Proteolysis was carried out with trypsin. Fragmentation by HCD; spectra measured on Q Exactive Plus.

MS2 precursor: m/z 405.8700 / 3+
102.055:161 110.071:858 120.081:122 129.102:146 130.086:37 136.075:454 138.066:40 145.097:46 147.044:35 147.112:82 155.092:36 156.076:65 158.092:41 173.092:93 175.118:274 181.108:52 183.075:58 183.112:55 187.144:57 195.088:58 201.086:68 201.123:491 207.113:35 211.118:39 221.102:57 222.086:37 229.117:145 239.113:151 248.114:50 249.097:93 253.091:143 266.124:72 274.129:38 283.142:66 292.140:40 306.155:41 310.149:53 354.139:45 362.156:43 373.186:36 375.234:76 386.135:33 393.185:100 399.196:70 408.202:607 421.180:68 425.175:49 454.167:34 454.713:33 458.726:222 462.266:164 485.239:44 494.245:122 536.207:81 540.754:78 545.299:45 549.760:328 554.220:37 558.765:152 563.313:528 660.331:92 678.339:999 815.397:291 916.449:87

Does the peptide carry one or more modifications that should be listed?
No modifications to list.

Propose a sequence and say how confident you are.
1. VEATHDTSSIR (very strong)

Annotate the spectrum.
102.055 Imm-E, 110.071 Imm-H, 145.097 int. AT-CO, 158.092 y1-NH3, 173.092 int. AT, 175.118 y1, 183.075 int. EA-H2O, 201.086 int. EA, 201.123 a2, 211.118 int. TH-CO, 221.102 int. TH-H2O, 229.117 b2, 239.113 int. TH, 253.091 int. HD, 292.140 int. ATH-H2O, 306.155 y8+++, 310.149 int. ATH, 354.139 int. THD, 375.234 y3, 399.196 y7-H2O++, 408.202 y7++, 425.175 int. ATHD, 458.726 y8++, 462.266 y4, 485.239 y9-H2O++, 494.245 y9++, 545.299 y5-H2O, 549.760 y10-H2O++, 558.765 y10++, 563.313 y5, 660.331 y6-H2O, 678.339 y6, 815.397 y7, 916.449 y8